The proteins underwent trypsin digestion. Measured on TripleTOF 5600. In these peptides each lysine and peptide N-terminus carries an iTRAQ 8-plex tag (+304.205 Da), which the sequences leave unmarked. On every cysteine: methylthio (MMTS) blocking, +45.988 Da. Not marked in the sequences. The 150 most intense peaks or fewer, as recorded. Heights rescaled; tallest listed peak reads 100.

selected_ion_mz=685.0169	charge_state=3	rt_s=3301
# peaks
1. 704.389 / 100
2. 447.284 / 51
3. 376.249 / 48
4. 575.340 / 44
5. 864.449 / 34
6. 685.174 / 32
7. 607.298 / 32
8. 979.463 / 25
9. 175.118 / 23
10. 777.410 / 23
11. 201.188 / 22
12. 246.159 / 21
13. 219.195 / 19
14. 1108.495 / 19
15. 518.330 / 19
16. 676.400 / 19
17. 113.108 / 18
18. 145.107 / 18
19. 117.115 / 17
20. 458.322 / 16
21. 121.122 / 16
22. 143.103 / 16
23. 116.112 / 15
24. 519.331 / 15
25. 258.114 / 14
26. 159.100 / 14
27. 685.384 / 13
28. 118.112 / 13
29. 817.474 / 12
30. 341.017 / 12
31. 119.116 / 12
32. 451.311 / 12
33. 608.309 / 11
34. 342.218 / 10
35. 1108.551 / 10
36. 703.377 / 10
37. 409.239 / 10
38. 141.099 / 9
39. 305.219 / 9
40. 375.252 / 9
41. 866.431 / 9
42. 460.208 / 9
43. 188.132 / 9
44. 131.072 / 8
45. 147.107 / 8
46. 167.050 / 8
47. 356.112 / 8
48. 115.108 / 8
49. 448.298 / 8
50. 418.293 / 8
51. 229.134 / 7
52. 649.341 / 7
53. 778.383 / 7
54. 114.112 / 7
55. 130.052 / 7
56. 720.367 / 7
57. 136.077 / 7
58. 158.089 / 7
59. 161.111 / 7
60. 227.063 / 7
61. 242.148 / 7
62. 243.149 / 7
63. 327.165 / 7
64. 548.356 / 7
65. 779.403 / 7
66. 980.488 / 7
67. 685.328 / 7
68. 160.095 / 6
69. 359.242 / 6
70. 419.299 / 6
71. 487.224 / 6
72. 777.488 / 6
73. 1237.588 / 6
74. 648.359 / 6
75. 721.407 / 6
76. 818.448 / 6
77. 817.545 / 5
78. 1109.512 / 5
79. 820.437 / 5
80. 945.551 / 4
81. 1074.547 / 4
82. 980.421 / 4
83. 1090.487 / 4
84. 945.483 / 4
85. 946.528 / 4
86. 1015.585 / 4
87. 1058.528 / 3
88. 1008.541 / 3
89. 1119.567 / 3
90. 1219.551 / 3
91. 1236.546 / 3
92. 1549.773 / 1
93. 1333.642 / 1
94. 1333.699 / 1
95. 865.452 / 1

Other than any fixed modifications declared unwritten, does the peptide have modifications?
No, there is none to report.

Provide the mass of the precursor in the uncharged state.
2052.029 Da [(m/z − 1.00728) × 3].

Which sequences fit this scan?
AAAGELQEDSGLCVLAR [99%]

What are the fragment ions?
704.389 b5, 447.284 b2, 376.249 b1, 575.340 b4, 864.449 y8, 607.298 y5, 979.463 y9, 175.118 y1, 777.410 y7, 246.159 y2, 1108.495 y10, 518.330 b3, 113.108 reporter, 117.115 reporter, 121.122 reporter, 116.112 reporter, 118.112 reporter, 817.474 b6, 119.116 reporter, 342.218 y3-NH3, 703.377 y6-NH3, 115.108 reporter, 114.112 reporter, 242.148 int LQ, 359.242 y3, 1090.487 y10-H2O, 1219.551 y11-NH3, 1236.546 y11, 1333.642 b11, 865.452 y8 isotope